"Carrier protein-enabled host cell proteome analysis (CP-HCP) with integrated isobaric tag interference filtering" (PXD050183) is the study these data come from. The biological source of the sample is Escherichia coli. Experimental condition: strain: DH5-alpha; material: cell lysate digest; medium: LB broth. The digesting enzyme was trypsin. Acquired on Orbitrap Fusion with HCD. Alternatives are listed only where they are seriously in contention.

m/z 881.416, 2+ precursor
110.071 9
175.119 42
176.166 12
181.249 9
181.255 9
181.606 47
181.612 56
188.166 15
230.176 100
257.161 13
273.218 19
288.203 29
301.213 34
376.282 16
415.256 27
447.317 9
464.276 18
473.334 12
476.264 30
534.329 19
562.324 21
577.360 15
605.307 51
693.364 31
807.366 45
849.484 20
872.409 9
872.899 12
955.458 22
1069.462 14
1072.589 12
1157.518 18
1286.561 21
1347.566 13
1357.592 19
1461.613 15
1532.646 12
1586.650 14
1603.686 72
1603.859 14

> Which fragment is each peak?
175.119: y1, 476.264: y4, 605.307: y5, 807.366: y7, 1069.462: y9, 1347.566: y11, 1461.613: y12, 301.213: b1, 415.256: b2, 562.324: b3, 693.364: b4, 955.458: b6, 1157.518: b8, 1286.561: b9, 1357.592: b10, 257.161: y2-NH3, 534.329: a3, 872.409: p-H2O^2+, 872.899: p-NH3^2+

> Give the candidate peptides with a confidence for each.
[TMT6plex]-ANFMFDSDEAMVR
Certainty: secure, 99%
Other candidates: none close

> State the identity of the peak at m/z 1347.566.
The peak at m/z 1347.566 is y11: the last 11 residues (FMFDSDEAMVR), charge 1+.

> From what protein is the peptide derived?
Chaperone protein ClpB (clpB, P63285), residues 619 to 631.

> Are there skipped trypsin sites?
None.

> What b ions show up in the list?
b1, b2, b3, b4, b6, b8, b9 and b10.